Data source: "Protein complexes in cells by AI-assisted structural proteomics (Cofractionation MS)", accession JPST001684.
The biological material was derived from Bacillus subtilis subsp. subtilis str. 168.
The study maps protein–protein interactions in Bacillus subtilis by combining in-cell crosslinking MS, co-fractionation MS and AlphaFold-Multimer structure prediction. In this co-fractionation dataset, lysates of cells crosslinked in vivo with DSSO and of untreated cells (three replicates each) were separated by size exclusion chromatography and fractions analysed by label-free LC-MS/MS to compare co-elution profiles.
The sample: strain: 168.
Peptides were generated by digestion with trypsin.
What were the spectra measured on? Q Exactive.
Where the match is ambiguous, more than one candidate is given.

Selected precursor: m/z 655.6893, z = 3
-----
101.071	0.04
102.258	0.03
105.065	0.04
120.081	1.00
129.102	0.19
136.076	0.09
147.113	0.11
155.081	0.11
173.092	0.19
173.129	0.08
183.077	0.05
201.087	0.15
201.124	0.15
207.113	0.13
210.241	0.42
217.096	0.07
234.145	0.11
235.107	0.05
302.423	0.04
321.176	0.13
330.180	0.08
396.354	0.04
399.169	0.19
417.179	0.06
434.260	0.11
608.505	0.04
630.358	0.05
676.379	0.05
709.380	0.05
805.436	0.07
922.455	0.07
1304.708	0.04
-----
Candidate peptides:
* EAFSIISQGKVEEILSSK: good
Mods: none
Elemental formula: C87H145N21O30
Calculated monoisotopic mass: 1964.0466 Da
Cleavages seen: 8 of 17
From protein: Chromosome partition protein Smc (smc, P51834)
Protein's organism: Bacillus subtilis
Neutral mass: 1964.046 Da
Order not shown by the fragments: E1-A2, F3-I6, S7-V11, E13-I14
Peaks accounted for: y(1) (147.113), y(2) (234.145), y(3) (321.176), y(4) (434.260), y(6) (676.379), y(7) (805.436), y(12) (1304.708), b(2) (201.087), y(1)-18 (129.102), y(6)-17(2+) (330.180), b(2)-18 (183.077), b(4)-18 (417.179), a(2) (173.092), internal-SI-28 (173.129), internal-SI (201.124), internal-FS-28 (207.113), internal-FS-18 (217.096), internal-FS (235.107), Imm-Q (101.071), Imm-F (120.081)